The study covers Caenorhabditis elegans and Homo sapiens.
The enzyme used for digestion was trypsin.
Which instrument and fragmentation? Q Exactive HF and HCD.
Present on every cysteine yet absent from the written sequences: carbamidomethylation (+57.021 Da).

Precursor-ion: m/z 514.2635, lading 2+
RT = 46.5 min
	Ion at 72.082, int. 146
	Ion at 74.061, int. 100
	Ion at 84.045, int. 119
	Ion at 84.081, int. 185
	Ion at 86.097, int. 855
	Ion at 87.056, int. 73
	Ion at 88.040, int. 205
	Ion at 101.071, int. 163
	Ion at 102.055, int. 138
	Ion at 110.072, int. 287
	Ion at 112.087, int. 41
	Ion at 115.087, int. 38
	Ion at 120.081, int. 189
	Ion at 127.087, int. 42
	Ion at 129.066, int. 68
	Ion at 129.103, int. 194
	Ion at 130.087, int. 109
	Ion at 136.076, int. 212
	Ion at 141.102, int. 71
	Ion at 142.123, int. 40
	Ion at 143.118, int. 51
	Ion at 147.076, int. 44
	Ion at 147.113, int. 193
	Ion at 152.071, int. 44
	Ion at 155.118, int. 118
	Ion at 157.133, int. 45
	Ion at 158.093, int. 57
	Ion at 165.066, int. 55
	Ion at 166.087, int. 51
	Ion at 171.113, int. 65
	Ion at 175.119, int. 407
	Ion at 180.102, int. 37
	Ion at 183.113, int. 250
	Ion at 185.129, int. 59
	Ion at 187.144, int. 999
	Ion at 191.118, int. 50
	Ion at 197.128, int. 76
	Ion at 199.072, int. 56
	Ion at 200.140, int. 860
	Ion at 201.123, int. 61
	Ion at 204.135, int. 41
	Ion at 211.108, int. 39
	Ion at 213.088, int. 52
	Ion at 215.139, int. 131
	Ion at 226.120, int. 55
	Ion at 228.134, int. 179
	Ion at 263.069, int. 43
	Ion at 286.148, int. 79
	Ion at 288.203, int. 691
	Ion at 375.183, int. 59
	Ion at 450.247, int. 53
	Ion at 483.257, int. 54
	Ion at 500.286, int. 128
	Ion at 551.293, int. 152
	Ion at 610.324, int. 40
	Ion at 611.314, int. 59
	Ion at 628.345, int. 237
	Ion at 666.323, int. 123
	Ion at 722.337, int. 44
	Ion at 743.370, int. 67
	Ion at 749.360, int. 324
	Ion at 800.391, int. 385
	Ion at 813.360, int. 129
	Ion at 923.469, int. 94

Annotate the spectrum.
y1 175.119, y2 288.203, y4 500.286, y5 628.345, y6 743.370, y7 800.391, b2 228.134, y1-NH3 158.093, y4-NH3 483.257, y5-NH3 611.314, b2-NH3 211.108, a1 87.056, a2 200.140, internal-LG-CO 143.118, internal-LG 171.113, internal-PD 213.088, internal-QP 226.120, Q-NH3 immonium 84.045, L/I immonium 86.097, D immonium 88.040, Q immonium 101.071, R-NH3 immonium 112.087

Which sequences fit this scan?
NLGDQPDIR (confident, 99%)

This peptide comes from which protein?
Splicing factor 3B subunit 3 (teg-4, O44985, Caenorhabditis elegans), residues 261 to 269.

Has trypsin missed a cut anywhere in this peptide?
There are none.

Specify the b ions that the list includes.
b2.

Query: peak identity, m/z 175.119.
m/z 175.119 represents y1, namely the last residue (R), charge 1+.